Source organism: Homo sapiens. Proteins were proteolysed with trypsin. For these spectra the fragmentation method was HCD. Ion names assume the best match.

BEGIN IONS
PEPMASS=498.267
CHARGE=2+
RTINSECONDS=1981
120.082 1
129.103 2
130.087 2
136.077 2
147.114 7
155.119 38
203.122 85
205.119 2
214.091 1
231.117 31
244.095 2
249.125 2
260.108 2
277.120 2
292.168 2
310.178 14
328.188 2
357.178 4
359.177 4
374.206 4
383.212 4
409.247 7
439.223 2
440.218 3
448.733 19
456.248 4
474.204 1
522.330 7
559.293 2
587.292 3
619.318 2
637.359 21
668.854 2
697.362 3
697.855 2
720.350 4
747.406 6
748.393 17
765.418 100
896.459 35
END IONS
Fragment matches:
147.11 → y1 +K
310.18 → y2 +Y
409.25 → y3 +V
522.33 → y4 +I
637.36 → y5 +D
765.42 → y6 +Q
383.21 → y6++
896.46 → y7 +M
448.73 → y7++
231.12 → b2 +VM
359.18 → b3 +Q
474.20 → b4 +D
587.29 → b5 +I
129.10 → y1-H2O
130.09 → y1-NH3
292.17 → y2-H2O
747.41 → y6-H2O
748.39 → y6-NH3
374.21 → y6-H2O++
440.22 → y7-NH3++
203.12 → a2
559.29 → a5
244.10 → int(QD)
260.11 → int(MQ)
328.19 → int(DIV)
357.18 → int(QDI)
456.25 → int(QDIV)
136.08 → Imm-Y
Sequence: VMQDIVYK (prob. 99%)
Elemental formula: C45H74N10O13S
Theoretical neutral mass: 994.5158 Da
Share of listed intensity explained: 87%
Bonds covered: 7 of 7
Source protein: Polycomb group RING finger protein 1 (PCGF1, Q9BSM1)
Protein's organism: Homo sapiens
Precursor neutral mass: 994.519 Da
Order not shown by the fragments: none